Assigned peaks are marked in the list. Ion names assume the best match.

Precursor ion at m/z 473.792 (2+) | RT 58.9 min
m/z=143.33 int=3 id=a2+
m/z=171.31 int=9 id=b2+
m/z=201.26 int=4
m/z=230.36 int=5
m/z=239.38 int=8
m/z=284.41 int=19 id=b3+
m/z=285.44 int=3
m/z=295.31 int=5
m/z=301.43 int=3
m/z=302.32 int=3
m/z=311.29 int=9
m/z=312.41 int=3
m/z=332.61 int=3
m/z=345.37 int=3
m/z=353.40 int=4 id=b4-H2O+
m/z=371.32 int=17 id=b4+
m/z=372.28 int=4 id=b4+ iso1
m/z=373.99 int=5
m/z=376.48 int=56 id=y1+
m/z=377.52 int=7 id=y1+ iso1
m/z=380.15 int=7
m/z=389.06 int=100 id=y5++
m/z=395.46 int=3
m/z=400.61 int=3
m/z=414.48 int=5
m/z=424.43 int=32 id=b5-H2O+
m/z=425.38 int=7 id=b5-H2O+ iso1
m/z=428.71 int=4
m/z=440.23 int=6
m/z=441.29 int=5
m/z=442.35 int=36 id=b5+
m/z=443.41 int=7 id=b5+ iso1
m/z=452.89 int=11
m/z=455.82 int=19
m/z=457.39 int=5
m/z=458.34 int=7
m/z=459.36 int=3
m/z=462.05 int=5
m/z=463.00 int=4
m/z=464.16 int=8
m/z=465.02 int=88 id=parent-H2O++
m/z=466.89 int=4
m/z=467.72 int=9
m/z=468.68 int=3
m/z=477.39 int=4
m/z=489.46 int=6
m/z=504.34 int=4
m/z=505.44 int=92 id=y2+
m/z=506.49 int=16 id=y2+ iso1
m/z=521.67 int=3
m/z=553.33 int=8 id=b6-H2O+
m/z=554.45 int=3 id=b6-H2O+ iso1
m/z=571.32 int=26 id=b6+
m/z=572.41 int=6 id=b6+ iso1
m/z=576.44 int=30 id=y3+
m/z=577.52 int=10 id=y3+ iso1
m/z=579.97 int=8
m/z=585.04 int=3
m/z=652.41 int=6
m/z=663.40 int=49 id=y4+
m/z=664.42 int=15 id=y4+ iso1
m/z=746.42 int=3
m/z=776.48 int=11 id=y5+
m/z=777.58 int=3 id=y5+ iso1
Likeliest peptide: AVLSAEK(+229.16)
How sure: very likely
Alternatives: nothing close
PTMs: a TMT 6/10/11-plex tag on K7
Molecular formula: C39[13C]4H76N9[15N]O13
Calculated monoisotopic mass: 945.5698 Da
Bonds covered: 5 of 6
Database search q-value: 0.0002
Precursor neutral mass: 945.569 Da
Stretches of unproven order: A1-V2

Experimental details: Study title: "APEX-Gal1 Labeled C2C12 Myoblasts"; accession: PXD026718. Sample organism: Mus musculus. Cleaved with trypsin. Instrument = Orbitrap Fusion; fragmentation = CID. Fragment m/z values are accurate only to about 0.5.